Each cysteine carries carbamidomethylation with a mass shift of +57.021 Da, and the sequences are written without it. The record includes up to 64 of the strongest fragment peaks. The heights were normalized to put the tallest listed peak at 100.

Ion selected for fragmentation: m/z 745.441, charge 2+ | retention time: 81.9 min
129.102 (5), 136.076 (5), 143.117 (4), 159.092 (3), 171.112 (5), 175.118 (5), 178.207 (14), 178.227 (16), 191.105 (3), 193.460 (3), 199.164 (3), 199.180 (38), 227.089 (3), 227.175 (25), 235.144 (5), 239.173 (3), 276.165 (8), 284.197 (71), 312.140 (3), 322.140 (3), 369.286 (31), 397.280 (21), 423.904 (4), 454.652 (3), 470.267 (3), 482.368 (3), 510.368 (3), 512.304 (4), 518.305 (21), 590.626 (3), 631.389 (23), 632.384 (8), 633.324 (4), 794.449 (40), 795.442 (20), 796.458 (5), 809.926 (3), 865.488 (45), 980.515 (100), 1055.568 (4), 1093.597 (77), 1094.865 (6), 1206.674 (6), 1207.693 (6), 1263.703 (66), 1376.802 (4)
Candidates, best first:
#1 ILGLLDAYLK(gg)TR - 99%
Modified residues: a diglycine remnant of ubiquitin on K10
Share of listed intensity explained: 81%
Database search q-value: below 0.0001
Protein: Elongation factor 1-gamma (EEF1G, P26641)
Position in protein: 138-149
Taxon: Homo sapiens
Residues the ladder does not order: none
What each peak is:
mz,ion
136.076,immonium Y
143.117,internal-LG-CO
171.112,internal-LG
175.118,y1
199.180,a2
227.175,b2
276.165,y2
284.197,b3
369.286,a4
397.280,b4
482.368,a5
510.368,b5
518.305,y3
631.389,y4
794.449,y5
865.488,y6
980.515,y7
1093.597,y8
1206.674,y9
1263.703,y10

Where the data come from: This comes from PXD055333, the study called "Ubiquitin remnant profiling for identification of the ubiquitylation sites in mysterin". Sample from Homo sapiens. Recorded for this sample: strain: HEK293T; material: cells; genotype: mysterin RING finger and RZ finger mutant (H4014N/H4509A) overexpression; extract: K-ε-GG ubiquitin remnant peptide enrichment. Protease for the digest: trypsin. Fragmentation by HCD; spectra measured on Orbitrap Fusion Lumos.